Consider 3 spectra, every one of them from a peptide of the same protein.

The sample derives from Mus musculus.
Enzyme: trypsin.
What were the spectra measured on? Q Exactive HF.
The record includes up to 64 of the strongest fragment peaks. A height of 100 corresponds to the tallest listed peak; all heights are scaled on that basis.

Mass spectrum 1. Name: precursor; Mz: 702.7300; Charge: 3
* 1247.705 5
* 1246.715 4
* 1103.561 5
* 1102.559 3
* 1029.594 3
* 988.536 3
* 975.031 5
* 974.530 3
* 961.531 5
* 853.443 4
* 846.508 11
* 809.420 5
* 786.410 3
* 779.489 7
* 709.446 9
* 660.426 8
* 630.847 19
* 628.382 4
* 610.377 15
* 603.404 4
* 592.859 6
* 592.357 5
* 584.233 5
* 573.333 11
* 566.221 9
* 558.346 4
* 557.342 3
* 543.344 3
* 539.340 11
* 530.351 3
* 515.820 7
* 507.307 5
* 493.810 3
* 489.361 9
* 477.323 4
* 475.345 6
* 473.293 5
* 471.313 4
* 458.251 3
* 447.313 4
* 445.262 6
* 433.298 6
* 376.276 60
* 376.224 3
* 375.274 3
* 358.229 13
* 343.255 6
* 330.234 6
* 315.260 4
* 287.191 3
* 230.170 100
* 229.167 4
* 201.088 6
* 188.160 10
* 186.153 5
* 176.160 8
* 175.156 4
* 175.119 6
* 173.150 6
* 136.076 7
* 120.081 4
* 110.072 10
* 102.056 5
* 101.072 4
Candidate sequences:
1. (+229.16)-GGTLK(+229.16)DDDWGNIK(+229.16) (0.90)
Matched peaks: 230.170 tag ion, 376.276 y1, 630.847 b8^2, 846.508 y5, 573.333 b7^2, 489.361 y2, 660.426 y4, 515.820 b6^2, 445.262 b3, 507.307 b6-17^2, 961.531 y6, 809.420 b11^2, 603.404 y3, 558.346 b4, 530.351 a4, 287.191 b1

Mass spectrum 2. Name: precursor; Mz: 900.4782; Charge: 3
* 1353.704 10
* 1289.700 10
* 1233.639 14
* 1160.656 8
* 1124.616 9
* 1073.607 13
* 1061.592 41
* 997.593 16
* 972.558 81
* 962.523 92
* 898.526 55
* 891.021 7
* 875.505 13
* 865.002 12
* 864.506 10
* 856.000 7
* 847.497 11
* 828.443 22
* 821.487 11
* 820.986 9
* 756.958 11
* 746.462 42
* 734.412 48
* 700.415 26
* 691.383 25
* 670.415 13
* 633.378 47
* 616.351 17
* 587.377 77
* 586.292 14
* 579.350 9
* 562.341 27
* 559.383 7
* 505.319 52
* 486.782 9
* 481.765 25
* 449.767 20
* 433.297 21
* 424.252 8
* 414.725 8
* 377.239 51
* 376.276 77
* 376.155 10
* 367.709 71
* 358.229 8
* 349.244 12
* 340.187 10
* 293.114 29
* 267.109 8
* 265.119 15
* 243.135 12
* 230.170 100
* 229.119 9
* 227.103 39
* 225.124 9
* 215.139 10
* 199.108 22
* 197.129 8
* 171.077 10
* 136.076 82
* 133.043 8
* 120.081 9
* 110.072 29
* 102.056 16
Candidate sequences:
1. (+229.16)-FPLM(+15.99)LDVYELC(+57.02)TPELQEK(+229.16) (0.99)
Matched peaks: 230.170 tag ion, 962.523 b6, 136.076 immonium Y, 972.558 y6, 376.276 y1, 587.377 b3, 898.526 b6-64, 505.319 y2, 377.239 b1, 734.412 b4, 633.378 y3, 746.462 y4, 1061.592 b7, 227.103 int(PE), 293.114 int(YE), 199.108 int(TP), 616.351 y3-17, 997.593 b7-64, 102.056 immonium E, 265.119 int(YE-28), 586.292 int(PLM(+15.99)LD), 1233.639 y8, 670.415 b4-64, 875.505 y5, 1073.607 y7, 243.135 int(EL), 349.244 a1, 847.497 b5, 376.155 int(M(+15.99)LD), 1353.704 b9, 215.139 int(EL-28), 1289.700 b9-64, 340.187 int(PEL), 120.081 immonium F, 486.782 y6^2, 229.119 int(LD), 225.124 int(EL-18), 1160.656 b8-64, 133.043 immonium C(cam), 559.383 a3

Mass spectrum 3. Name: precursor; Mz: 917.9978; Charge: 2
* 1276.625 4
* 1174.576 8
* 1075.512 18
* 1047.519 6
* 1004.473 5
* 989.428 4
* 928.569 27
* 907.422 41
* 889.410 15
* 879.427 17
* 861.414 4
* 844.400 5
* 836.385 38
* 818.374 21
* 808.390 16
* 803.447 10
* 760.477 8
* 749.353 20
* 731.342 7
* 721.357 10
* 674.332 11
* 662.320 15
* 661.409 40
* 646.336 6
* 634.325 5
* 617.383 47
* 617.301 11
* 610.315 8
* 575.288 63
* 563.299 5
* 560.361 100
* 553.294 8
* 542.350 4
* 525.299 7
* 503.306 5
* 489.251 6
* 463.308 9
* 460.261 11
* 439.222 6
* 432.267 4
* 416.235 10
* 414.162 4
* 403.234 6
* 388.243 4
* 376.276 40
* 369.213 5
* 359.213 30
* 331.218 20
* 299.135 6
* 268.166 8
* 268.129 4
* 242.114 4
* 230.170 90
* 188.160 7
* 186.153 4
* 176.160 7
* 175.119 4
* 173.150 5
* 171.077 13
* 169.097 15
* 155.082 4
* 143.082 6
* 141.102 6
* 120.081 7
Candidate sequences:
1. (+229.16)-ETDSSSAPAVTPSK(+229.16) (0.99)
Matched peaks: 560.361 y3, 230.170 tag ion, 575.288 b3, 907.422 b7, 376.276 y1, 661.409 y4, 836.385 b6, 359.213 b1, 928.569 y7, 818.374 b6-18, 749.353 b5, 331.218 a1, 1075.512 b9, 879.427 a7, 808.390 a6, 169.097 int(AP), 889.410 b7-18, 662.320 b4, 460.261 b2, 721.357 a5, 463.308 y2, 1174.576 b10, 268.166 int(PAV), 760.477 y5, 731.342 b5-18, 141.102 int(AP-28), 1047.519 a9, 1004.473 b8, 369.213 int(PAVT), 634.325 a4, 432.267 a2, 542.350 y3-18

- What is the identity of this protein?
  Ubiquitin carboxyl-terminal hydrolase 14 (Usp14, Q9JMA1).

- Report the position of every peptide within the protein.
  GGTLKDDDWGNIK (50-62), ETDSSSAPAVTPSK (225-238), FPLMLDVYELCTPELQEK (349-366).

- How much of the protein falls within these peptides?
  In residues: 45 of 493, or 9%.